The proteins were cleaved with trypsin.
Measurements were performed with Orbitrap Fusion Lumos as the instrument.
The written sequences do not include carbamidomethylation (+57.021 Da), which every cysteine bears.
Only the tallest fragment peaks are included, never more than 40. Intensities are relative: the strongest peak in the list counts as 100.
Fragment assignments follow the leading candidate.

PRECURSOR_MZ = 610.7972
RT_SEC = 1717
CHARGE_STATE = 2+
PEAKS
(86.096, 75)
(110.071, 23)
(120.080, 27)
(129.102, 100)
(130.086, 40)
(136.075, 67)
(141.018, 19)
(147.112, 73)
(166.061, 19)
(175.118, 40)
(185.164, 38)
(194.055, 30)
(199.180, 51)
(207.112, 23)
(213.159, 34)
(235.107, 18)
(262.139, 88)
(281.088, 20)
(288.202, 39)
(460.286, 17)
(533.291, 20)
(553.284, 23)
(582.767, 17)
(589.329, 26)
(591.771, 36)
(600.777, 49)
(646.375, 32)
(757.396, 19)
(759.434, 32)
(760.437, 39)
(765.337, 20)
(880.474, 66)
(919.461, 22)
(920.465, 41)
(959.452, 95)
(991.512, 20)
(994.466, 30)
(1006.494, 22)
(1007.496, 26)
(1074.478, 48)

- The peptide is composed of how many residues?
  11 residues long.

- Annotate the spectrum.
  147.112 is y1; 262.139 is y2; 765.337 is y7; 553.284 is y10++; 757.396 is b7; 959.452 is b9; 1074.478 is b10; 129.102 is y1-H2O; 130.086 is y1-NH3; 86.096 is imm L/I; 120.080 is imm F

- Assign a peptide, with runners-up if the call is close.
  DALRGPFSDDK
Chance of being right: 99%

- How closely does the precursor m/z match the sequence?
  With a calculated m/z of 610.7989, the error comes to -2.8 ppm.

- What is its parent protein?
  Type I pullulanase (pulA, A0A2G9IGI2), residues 384 to 394; number of other genes with the same peptide: 2.

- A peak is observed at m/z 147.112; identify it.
  The ion y1 gives the peak at m/z 147.112; it corresponds to the last residue (K), charge 1+.